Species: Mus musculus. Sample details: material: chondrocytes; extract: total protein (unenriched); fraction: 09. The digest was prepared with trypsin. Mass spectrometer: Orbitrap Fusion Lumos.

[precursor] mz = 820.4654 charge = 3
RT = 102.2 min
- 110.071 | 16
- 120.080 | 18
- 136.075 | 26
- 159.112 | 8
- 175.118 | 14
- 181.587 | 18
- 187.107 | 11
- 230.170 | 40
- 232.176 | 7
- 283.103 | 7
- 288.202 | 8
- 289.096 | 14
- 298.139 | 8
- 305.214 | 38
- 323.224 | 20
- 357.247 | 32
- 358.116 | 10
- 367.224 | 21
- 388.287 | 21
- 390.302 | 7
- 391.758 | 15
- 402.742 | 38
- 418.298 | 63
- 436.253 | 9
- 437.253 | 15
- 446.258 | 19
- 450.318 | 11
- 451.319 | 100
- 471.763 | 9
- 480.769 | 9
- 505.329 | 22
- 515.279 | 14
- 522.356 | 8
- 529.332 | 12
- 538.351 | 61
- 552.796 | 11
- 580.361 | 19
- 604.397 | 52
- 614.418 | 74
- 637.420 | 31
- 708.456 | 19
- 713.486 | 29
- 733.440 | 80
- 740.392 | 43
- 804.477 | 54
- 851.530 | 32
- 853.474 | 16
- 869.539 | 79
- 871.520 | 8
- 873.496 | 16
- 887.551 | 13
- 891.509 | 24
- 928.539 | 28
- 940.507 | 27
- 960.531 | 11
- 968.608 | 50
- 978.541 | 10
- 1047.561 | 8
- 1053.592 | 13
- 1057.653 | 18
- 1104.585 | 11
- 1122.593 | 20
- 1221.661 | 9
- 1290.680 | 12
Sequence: [TMTpro]-LPVVSSVAC[Carbamidomethyl]GASVGYAVSK[TMTpro]
Estimated confidence: high
Monoisotopic mass: 2458.3751 Da
Mass error: -0.3 ppm
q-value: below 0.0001
From protein: Regulator of chromosome condensation (Rcc1, Q8VE37)
Protein positions: 344-362
Organism: Mus musculus
Order not shown by the fragments: P2-V3, V7-A8, C9-V13
Annotation:
immonium Y: 136.075
int(AC[Carbamidomethyl]G): 289.096
intact tag: 305.214
a1: 390.302
b1: 418.298
y1: 451.319
y2: 538.351
b3: 614.418
y3: 637.420
y4: 708.456
b4: 713.486
b6-18: 869.539
y5: 871.520
b6: 887.551
y6: 928.539
b7-18: 968.608
b8: 1057.653
Apparently also in the isolation window: [TMTpro]-SLVEASSSGVSVLSLC[Carbamidomethyl]EK[TMTpro]/3 at m/z 820.79, with b2 505.329, y2 580.361, b3 604.397, b4 733.440, y3 740.392, b5 804.477, y4 853.474, b6 891.509, y5 940.507, b7 978.541, y6 1053.592, b9 1122.593, b10 1221.661